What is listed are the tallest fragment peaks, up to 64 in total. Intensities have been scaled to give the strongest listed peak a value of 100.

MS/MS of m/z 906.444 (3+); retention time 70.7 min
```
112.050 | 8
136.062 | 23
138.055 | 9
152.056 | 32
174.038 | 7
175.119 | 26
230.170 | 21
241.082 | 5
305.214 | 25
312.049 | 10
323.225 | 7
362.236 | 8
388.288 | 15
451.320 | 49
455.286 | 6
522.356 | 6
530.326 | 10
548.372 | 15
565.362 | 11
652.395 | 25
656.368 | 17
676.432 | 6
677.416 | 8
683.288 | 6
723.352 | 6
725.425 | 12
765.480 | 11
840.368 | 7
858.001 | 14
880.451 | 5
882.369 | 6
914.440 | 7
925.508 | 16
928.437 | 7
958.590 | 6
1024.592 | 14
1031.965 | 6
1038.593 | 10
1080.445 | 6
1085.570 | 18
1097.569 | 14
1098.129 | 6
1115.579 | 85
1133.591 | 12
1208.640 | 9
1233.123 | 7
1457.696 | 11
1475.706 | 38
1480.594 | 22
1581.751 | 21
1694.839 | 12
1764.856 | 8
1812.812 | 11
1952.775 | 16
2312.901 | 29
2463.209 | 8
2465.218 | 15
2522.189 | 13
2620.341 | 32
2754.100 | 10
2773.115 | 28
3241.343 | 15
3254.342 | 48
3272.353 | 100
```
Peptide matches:
#1 [TMTpro]-K[TMTpro]GDDS[Phospho]DEEDLC[Carbamidomethyl]ISNK[TMTpro]	0.98
Matched intensity: 20%; Neutral mass: 2716.310 Da; Residues the ladder does not order: K1-D3, S5-D9
Peak identities: 305.214 tag ion | 451.320 y1 | 455.286 b3^2 | 565.362 y2 | 652.395 y3 | 765.480 y4 | 840.368 b9^2 | 925.508 y5 | 1024.592 b4 | 1038.593 y6 | 1208.640 b6-H3PO4 | 1581.751 b9-H3PO4 | 1694.839 b10-H3PO4

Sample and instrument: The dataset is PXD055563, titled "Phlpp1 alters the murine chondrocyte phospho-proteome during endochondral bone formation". organism=Mus musculus. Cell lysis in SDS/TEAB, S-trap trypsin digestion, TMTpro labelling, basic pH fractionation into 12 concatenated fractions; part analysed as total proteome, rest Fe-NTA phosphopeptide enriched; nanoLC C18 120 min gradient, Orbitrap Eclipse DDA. Recorded for this sample: material: chondrocytes; extract: phosphopeptide enriched (Fe-NTA); fraction: 06. The protease used was trypsin.